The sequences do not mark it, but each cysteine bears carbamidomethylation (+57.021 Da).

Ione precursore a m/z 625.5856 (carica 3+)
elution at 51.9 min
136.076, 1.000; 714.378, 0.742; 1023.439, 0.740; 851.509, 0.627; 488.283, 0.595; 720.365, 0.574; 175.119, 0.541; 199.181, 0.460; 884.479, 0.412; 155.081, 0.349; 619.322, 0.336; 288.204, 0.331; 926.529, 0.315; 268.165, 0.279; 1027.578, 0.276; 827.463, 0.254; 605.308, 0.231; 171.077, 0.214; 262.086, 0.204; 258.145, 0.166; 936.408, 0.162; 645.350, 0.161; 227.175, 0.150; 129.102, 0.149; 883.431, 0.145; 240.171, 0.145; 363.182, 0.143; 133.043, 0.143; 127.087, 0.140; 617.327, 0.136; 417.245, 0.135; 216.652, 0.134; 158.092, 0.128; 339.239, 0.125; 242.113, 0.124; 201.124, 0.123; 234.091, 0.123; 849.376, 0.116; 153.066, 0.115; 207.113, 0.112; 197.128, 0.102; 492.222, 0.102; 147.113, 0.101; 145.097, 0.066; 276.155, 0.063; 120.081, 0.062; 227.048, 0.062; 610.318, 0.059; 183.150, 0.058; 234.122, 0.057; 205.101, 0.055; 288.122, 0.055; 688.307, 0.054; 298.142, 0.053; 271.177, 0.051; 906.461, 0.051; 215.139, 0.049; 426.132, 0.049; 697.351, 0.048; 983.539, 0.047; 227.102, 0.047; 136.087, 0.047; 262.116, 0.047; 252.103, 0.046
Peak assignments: 175.119 -> y1 +R | 288.204 -> y2 +L | 417.245 -> y3 +E | 488.283 -> y4 +A | 619.322 -> y5 +M | 720.365 -> y6 +T | 883.431 -> y7 +Y | 426.132 -> b3 +YDM(ox) | 158.092 -> y1-NH3 | 271.177 -> y2-NH3 | 133.043 -> imm. C(cam) | 136.076 -> imm. Y
Putative peptide: YDM(ox)M(ox)GTCTYTMAELR
Estimated confidence: firm
Molecular formula: C76H119N19O28S4
Calculated monoisotopic mass: 1873.7355 Da
Precursor mass error: -0.3 ppm
Cleavages seen: 8 of 14
Protein match: Mucin-2 (Fcgbpl1, E9PVG8)
Protein's organism: Mus musculus
Neutral mass: 1873.735 Da
Probable second peptide in the scan: TCAYTNHTVLPEALER (3+), giving 262.086 -> b2 | 617.327 -> y5 | 714.378 -> y6 | 827.463 -> y7 | 926.529 -> y8 | 1027.578 -> y9

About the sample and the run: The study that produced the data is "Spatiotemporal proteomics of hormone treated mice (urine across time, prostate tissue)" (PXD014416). organism=Mus musculus. A mouse model of hormone-induced urinary dysfunction (bladder outlet obstruction) was studied by label-free proteomics. Urine was collected from the same mice before and after 2, 4 and 8 weeks of hormone pellet treatment, and prostate tissue from treated and untreated mice was collected after 8 weeks. Recorded for this sample: material: prostate; treatment: untreated; time: 8 weeks. Proteins were cut into peptides with trypsin. Acquired on Q Exactive with HCD.